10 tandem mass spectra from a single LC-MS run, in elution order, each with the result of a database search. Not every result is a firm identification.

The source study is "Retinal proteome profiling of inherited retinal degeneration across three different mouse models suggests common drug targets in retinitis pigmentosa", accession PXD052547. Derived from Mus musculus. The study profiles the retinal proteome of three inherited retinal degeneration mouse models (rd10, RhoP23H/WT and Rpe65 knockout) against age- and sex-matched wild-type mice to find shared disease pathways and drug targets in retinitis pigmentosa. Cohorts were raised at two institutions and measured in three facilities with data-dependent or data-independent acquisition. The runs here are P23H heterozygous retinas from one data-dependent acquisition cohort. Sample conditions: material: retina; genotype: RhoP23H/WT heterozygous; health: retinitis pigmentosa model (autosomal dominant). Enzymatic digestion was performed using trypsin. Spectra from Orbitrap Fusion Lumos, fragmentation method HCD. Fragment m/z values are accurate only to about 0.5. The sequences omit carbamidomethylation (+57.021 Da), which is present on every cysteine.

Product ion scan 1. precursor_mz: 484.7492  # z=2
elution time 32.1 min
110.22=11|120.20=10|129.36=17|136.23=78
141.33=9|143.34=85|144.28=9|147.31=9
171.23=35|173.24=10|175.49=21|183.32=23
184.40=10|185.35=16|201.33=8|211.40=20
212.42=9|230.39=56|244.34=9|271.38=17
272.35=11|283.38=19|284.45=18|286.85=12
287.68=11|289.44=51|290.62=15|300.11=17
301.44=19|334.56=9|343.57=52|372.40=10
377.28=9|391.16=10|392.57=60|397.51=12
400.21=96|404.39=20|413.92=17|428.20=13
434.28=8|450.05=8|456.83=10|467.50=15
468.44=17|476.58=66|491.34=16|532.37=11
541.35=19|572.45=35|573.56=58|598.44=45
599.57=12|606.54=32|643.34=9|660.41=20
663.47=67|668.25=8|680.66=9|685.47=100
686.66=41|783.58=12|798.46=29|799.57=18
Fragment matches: 289.44 y2 | 404.39 y3 | 541.35 y4 | 598.44 y5 | 685.47 y6 | 343.57 y6^2 | 798.46 y7 | 171.23 b2 | 143.34 a2 | 271.38 y4^2 or y2-18 | 110.22 immonium H | 599.57 y5 iso1 | 686.66 y6 iso1 | 799.57 y7 iso1
Suggested sequence: GILSGHDNR, high, 99%

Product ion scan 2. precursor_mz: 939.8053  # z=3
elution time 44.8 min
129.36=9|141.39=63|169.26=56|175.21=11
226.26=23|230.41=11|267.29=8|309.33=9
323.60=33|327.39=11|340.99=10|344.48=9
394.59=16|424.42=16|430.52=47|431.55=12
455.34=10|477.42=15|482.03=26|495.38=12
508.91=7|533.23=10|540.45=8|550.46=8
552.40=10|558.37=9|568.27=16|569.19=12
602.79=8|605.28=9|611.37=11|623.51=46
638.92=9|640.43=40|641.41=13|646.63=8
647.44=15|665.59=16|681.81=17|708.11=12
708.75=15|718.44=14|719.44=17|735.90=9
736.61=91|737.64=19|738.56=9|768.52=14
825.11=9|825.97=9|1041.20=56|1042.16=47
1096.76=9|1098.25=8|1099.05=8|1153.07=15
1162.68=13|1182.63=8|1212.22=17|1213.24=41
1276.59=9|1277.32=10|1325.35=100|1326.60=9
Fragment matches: 175.21 y1 | 430.52 y4 | 640.43 y6 | 768.52 y8 | 482.03 y10^2 | 1041.20 y24^2 | 1212.22 y27^2 | 1276.59 y28^2 | 169.26 b2 | 495.38 b5 | 623.51 b6 | 736.61 b7 | 477.42 b5-18 | 141.39 a2 | 431.55 y4 iso1 | 641.41 y6 iso1 | 737.64 b7 iso1
Suggested sequence: APPQTQLPSGASSGTGSASATHGGAPLPGTR picked at isotope +1, fairly high, 90%

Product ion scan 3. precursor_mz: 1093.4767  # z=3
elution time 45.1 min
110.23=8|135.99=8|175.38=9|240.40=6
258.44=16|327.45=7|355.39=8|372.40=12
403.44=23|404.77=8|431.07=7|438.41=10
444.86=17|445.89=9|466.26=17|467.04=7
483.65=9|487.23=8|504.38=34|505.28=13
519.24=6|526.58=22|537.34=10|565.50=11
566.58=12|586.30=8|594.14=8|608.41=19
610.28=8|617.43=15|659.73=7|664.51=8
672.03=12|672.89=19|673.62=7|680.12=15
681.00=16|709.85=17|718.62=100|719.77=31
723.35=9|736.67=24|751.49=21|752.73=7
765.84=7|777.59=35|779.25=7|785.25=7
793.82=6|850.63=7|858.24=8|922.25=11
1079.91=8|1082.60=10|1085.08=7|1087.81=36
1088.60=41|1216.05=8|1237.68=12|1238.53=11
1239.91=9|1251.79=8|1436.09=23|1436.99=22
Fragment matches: 175.38 y1 | 403.44 y4 | 504.38 y5 | 617.43 y6 | 777.59 y7 | 1237.68 y12 | 718.62 y14^2 | 258.44 b3 | 466.26 b5 | 565.50 b6 | 751.49 b8 | 444.86 b9^2 | 526.58 b10^2 | 793.82 b14^2 | 1216.05 b22^2 | 1251.79 b23^2 | 240.40 b3-18 | 438.41 a5 | 537.34 a6 | 1087.81 parent-18^3 | 110.23 immonium H | 505.28 y5 iso1 | 1238.53 y12 iso1
Suggested sequence: AADAHVDAHYYEQ[Deamidated]NEQPTGTCAACITGGNR, very low, 25%; or AADAHVDAHYYEQN[Deamidated]EQPTGTCAACITGGNR, very low, 20%; or AADAHVDAHYYEQNEQPTGTCAACITGGNR picked at isotope +1, very low, 20%; or none of these, very low, 35%

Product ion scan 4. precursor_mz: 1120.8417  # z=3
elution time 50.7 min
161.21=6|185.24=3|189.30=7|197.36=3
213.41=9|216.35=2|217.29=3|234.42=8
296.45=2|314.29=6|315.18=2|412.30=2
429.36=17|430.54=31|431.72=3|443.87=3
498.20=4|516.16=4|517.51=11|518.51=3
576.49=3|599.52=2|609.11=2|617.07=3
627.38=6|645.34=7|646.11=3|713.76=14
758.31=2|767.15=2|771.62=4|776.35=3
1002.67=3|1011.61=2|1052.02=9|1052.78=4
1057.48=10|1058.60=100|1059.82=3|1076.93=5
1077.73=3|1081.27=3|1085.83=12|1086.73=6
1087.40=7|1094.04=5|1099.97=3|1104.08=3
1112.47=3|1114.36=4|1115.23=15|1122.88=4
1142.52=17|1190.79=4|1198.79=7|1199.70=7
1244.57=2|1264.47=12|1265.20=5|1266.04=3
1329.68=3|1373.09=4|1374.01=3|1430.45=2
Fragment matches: 234.42 y2 | 430.54 y4 | 517.51 y5 | 771.62 y14^2 | 1142.52 y21^2 | 1264.47 y23^2 | 1373.09 y25^2 | 1430.45 y26^2 | 1058.60 y29^3 | 189.30 b2 | 1190.79 b11 | 217.29 y2-17 | 599.52 b6-18 | 161.21 a2 | 1115.23 parent-18^3 | 431.72 y4 iso1 | 518.51 y5 iso1
Suggested sequence: TSPDTDSEMLIDQSPSDDKGHTEEN[Deamidated]LSPVSK, low, 40%; or TSPDTDSEMLIDQ[Deamidated]SPSDDKGHTEENLSPVSK, very low, 15%; or TSPDTDSEMLIDQSPSDDKGHTEENLSPVSK picked at isotope +1, very low, 10%; or none of these, very low, 35%

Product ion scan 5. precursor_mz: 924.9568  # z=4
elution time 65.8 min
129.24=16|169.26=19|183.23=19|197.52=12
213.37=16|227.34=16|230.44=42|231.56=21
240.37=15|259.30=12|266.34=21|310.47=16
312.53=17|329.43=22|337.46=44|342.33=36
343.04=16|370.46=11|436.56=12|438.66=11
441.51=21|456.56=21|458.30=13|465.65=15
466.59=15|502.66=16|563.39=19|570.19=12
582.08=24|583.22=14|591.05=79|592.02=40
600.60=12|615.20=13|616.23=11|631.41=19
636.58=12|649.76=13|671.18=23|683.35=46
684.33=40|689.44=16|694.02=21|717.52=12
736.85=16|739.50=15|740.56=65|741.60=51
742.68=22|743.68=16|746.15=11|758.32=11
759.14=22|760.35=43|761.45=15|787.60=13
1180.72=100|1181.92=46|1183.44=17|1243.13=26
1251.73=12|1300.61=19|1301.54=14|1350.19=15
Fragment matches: 329.43 y3 | 458.30 y4 | 683.35 y7 | 342.33 y7^2 | 740.56 y8 | 1180.72 y12 | 591.05 y12^2 | 259.30 b2 | 689.44 b6 | 760.35 b7 | 761.45 b7 iso1 | 1181.92 y12 iso1
Suggested sequence: EEETEAAIGAPPAAPEGPETKPVLMPLTEGPGAEGPR picked at isotope +1, very low, 35%; or none of these, medium, 65%

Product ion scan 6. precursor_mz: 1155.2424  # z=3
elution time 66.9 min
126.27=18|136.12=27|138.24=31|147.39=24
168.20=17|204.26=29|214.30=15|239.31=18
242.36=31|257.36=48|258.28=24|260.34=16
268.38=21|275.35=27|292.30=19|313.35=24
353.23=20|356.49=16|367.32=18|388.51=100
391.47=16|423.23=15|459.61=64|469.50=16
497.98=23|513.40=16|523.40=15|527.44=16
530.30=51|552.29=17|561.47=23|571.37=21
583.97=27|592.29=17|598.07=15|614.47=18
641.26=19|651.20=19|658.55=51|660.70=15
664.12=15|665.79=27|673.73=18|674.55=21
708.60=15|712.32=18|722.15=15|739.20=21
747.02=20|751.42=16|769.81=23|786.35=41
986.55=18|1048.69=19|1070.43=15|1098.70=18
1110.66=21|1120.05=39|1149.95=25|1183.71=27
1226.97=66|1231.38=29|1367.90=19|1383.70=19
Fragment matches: 147.39 y1 | 275.35 y2 | 138.24 y2^2 | 388.51 y3 | 459.61 y4 | 530.30 y5 | 658.55 y6 | 786.35 y7 | 1098.70 y10 | 1226.97 y11 | 242.36 b2 | 1183.71 b9 | 257.36 y2-18 | 513.40 y5-17 | 214.30 a2 | 136.12 immonium Y
Suggested sequence: QLQEQHYQQYMQQLYQVQLAQQQAALQK picked at isotope +1, low, 40%; or QLQEQHYQQYMQQ[Deamidated]LYQVQLAQQQAALQK, very low, 15%; or QLQEQHYQQYMQQLYQ[Deamidated]VQLAQQQAALQK, very low, 15%; or QLQEQHYQQYMQ[Deamidated]QLYQVQLAQQQAALQK, very low, 10%; or none of these, very low, 20%

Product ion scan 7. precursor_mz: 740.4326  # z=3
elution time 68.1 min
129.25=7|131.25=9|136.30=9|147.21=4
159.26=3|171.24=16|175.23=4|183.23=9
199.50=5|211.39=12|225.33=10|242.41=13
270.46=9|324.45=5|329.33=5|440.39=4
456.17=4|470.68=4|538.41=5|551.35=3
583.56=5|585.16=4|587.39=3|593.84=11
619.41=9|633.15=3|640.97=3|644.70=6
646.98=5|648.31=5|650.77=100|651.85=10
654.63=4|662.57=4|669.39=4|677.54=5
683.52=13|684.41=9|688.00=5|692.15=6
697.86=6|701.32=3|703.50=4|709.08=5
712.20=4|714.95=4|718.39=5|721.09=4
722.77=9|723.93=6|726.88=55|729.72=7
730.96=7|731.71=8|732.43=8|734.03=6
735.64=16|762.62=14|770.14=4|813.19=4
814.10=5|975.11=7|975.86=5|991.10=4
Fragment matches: 175.23 y1 | 329.33 y3 | 726.88 y14^2 | 770.14 y15^2 | 650.77 y19^3 | 171.24 b2 | 270.46 b3 | 593.84 b6 | 242.41 a3
Suggested sequence: VAVPLLSSGGQVAVLELQKPGR picked at isotope +1, low, 45%; or none of these, low, 55%

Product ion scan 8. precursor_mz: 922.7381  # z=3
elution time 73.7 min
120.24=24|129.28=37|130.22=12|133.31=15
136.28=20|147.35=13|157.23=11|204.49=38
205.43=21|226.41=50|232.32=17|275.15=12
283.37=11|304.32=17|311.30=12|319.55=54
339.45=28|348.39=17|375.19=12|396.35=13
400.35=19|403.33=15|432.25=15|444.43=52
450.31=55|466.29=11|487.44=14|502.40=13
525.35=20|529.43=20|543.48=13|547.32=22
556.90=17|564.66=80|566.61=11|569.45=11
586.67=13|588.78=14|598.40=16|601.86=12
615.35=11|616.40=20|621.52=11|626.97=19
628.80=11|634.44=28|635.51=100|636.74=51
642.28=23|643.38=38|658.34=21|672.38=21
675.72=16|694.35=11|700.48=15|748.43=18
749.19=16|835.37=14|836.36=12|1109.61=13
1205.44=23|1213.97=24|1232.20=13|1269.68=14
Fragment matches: 147.35 y1 | 204.49 y2 | 319.55 y3 | 450.31 y4 | 564.66 y5 | 635.51 y6 | 748.43 y7 | 1109.61 y10 | 1269.68 y11 | 304.32 b3 | 529.43 b5 | 129.28 y1-18 | 675.72 b13-18^2 | 120.24 immonium F | 136.28 immonium Y
Suggested sequence: FGVPQIGEFYGATECNCSIANMDGK picked at isotope +1, fairly high, 85%; or none of these, very low, 15%

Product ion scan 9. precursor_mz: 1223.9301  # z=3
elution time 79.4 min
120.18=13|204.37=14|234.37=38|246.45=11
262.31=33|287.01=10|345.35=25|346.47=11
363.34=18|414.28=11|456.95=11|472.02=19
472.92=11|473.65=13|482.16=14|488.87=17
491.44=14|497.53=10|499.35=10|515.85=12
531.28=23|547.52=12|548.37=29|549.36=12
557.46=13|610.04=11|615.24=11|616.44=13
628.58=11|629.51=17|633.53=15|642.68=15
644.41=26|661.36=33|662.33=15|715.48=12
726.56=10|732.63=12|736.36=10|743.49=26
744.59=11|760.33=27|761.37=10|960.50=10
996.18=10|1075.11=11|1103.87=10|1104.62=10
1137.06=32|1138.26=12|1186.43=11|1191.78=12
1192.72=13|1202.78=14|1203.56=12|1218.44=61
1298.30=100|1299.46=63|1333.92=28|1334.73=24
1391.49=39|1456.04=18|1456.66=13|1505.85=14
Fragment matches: 1191.78 y10 | 1298.30 y24^2 | 1333.92 y25^2 | 1391.49 y26^2 | 1456.04 y27^2 | 1137.06 y32^3 | 262.31 b2 | 363.34 b3 | 491.44 b4 | 548.37 b5 | 661.36 b6 | 760.33 b7 | 531.28 b5-17 | 743.49 b7-17 | 234.37 a2 | 246.45 y2 or b4^2 | 644.41 b6-17 or b12^2 | 120.18 immonium F | 549.36 b5 iso1 | 662.33 b6 iso1 | 744.59 b7-17 iso1 | 761.37 b7 iso1
Suggested sequence: NFTQGLVEDAPDGSDASPLVHQAEVAQ[Deamidated]QEFLEVK, very low, 35%; or NFTQGLVEDAPDGSDASPLVHQAEVAQQ[Deamidated]EFLEVK, very low, 35%; or NFTQGLVEDAPDGSDASPLVHQ[Deamidated]AEVAQQEFLEVK, very low, 5%; or none of these, very low, 25%
Too few site-determining ions to place the modification firmly.

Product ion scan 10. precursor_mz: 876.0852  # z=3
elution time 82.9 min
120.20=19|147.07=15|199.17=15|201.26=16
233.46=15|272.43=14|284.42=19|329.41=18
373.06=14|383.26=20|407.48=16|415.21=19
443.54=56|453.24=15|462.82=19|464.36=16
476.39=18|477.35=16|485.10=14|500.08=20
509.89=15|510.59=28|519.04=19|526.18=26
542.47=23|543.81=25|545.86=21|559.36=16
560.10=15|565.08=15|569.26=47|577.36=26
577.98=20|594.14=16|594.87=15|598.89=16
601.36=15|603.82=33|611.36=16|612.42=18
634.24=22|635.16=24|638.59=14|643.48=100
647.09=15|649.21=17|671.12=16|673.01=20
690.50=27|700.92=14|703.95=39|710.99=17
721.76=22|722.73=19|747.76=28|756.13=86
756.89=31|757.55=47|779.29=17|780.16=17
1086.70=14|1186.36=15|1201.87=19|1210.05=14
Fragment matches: 147.07 y1 | 476.39 y4 | 577.36 y5 | 690.50 y6 | 671.12 y11^2 | 721.76 y12^2 | 643.48 b11^2 | 559.36 y5-18
Suggested sequence: NVLSHCDQMVTMYQDILTELSK picked at isotope +1, very low, 30%; or N[Deamidated]VLSHCDQMVTMYQDILTELSK, very low, 5%; or none of these, medium, 65%
Deamidation and a 13C precursor both add about 1 Da.